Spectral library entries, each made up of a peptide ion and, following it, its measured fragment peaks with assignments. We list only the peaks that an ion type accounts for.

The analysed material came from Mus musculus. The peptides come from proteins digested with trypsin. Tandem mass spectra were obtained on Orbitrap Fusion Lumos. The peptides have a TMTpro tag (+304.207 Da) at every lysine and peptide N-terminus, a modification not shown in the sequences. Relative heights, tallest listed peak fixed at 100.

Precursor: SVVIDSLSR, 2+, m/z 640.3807
* 112.087|2 <imm(R-NH3)>
* 158.092|5 <y1-NH3>
* 173.129|2 <internal SL-CO>
* 175.119|21 <y1>
* 201.123|2 <internal SL>
* 229.118|3 <internal ID>
* 245.124|12 <y2-NH3>
* 262.151|4 <y2>
* 288.156|1 <internal SLS>
* 298.140|3 <internal IDS-H2O>
* 305.215|4 <intact tag>
* 316.151|2 <internal IDS>
* 328.187|1 <internal VID>
* 358.209|2 <y3-NH3>
* 364.252|2 <a1>
* 375.236|3 <y3>
* 392.247|12 <b1>
* 462.267|100 <y4>
* 463.320|3 <a2>
* 473.305|2 <b2-H2O>
* 491.316|13 <b2>
* 560.268|3 <y5-NH3>
* 562.389|2 <a3>
* 577.295|5 <y5>
* 590.384|26 <b3>
* 673.351|1 <y6-NH3>
* 690.378|5 <y6>
* 703.468|10 <b4>
* 789.446|6 <y7>
* 818.495|31 <b5>
* 887.512|13 <b6-H2O>
* 905.526|11 <b6>
* 1000.601|2 <b7-H2O>
* 1018.611|2 <b7>
Posterior probability: 99%

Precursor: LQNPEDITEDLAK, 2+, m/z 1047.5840
* 305.214|54 <intact tag>
* 342.128|9 <internal PED>
* 390.303|37 <a1>
* 418.299|68 <b1>
* 451.320|100 <y1>
* 504.348|6 <y2-H2O>
* 522.357|39 <y2>
* 546.357|51 <b2>
* 632.406|17 <a3>
* 635.441|24 <y3>
* 660.400|67 <b3>
* 750.468|16 <y4>
* 879.510|18 <y5>
* 886.499|12 <b5>
* 980.558|20 <y6>
* 1093.643|9 <y7>
* 1114.604|20 <b7>
* 1208.666|8 <y8>
* 1416.755|7 <y10-H2O>
* 1434.765|33 <y10>
* 1459.721|14 <b10>
* 1548.804|7 <y11>
* 1572.798|8 <b11>
Posterior probability: 99%